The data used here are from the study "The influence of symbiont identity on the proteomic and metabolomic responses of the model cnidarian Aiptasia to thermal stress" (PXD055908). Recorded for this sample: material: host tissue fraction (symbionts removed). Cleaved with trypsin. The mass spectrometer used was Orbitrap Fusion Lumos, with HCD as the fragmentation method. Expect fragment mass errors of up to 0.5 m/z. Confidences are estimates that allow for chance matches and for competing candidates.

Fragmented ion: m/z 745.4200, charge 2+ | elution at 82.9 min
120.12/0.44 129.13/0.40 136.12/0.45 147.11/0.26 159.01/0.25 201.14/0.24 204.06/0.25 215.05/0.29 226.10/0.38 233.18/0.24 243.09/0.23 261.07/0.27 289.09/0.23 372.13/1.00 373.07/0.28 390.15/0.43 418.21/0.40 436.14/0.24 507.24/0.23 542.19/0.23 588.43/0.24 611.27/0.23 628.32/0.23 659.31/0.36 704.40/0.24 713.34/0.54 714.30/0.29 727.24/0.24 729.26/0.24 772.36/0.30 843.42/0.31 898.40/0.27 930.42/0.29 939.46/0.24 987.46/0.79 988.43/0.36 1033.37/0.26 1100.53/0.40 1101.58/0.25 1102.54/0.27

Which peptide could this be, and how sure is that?
ELM(ox)LGSALAAVTLGK (99%)

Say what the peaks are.
mz,ion
147.11,y1
204.06,y2
215.05,a2
243.09,b2
372.13,b3-H2O
373.07,b3-H2O M+1
390.15,b3
418.21,y4
542.19,b5-H2O
588.43,y6
659.31,y7
772.36,y8
843.42,y9
930.42,y10
987.46,y11
988.43,y11 M+1
1100.53,y12
1101.58,y12 M+1

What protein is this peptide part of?
Deleted in malignant brain tumors 1 protein-like (A0A913WPJ0), residues 166 to 180.

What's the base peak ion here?
For m/z 372.13, the assignment is b3-H2O: the first 3 residues (ELM), charge 1+ after loss of water.

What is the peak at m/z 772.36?
The peak at m/z 772.36 is y8: the last 8 residues (LAAVTLGK), charge 1+.

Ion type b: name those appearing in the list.
b2 and b3.